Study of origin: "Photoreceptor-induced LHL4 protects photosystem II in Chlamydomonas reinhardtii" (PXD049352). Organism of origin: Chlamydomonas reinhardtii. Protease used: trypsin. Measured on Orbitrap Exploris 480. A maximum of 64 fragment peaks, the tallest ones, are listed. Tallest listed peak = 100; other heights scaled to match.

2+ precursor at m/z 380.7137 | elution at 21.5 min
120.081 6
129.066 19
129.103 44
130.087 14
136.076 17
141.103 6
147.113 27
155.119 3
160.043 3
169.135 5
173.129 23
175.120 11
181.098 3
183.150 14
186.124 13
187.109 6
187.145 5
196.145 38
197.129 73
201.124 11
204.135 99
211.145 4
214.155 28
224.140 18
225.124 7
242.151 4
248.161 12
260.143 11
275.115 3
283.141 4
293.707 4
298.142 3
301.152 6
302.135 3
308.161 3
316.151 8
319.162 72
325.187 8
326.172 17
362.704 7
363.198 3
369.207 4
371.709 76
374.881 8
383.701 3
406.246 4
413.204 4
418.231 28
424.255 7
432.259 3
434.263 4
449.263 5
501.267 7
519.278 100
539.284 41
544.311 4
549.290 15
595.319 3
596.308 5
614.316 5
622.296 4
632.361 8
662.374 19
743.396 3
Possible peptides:
#1 QITVDGK: very strong, 99%
PTMs: none
Chemical formula: C32H57N9O12
Matched intensity: 68%
Bonds covered: 6 of 6
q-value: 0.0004
Observed mass: 759.413 Da
Residues the ladder does not order: none
Fragment ions:
120.081 6 ?
129.066 19 ?
129.103 44 y1-H2O
130.087 14 y1-NH3
136.076 17 ?
141.103 6 ?
147.113 27 y1
155.119 3 ?
160.043 3 ?
169.135 5 ?
173.129 23 TV-CO internal
175.120 11 ?
181.098 3 ?
183.150 14 ?
186.124 13 y2-H2O
187.109 6 y2-NH3
187.145 5 ?
196.145 38 ?
197.129 73 ?
201.124 11 TV internal
204.135 99 y2
211.145 4 ?
214.155 28 a2
224.140 18 b2-H2O
225.124 7 b2-NH3
242.151 4 b2
248.161 12 ?
260.143 11 y5 2+
275.115 3 ?
283.141 4 ?
293.707 4 ?
298.142 3 TVD-H2O internal
301.152 6 y3-H2O
302.135 3 y3-NH3
308.161 3 ?
316.151 8 TVD internal
319.162 72 y3
325.187 8 b3-H2O
326.172 17 b3-NH3
362.704 7 ?
363.198 3 ?
369.207 4 ?
371.709 76 parent-H2O 2+
374.881 8 ?
383.701 3 ?
406.246 4 ?
413.204 4 ?
418.231 28 y4
424.255 7 b4-H2O
432.259 3 ?
434.263 4 ?
449.263 5 ?
501.267 7 y5-H2O
519.278 100 y5
539.284 41 b5-H2O
544.311 4 ?
549.290 15 ?
595.319 3 ?
596.308 5 b6-H2O
614.316 5 b6
622.296 4 ?
632.361 8 y6
662.374 19 ?
743.396 3 ?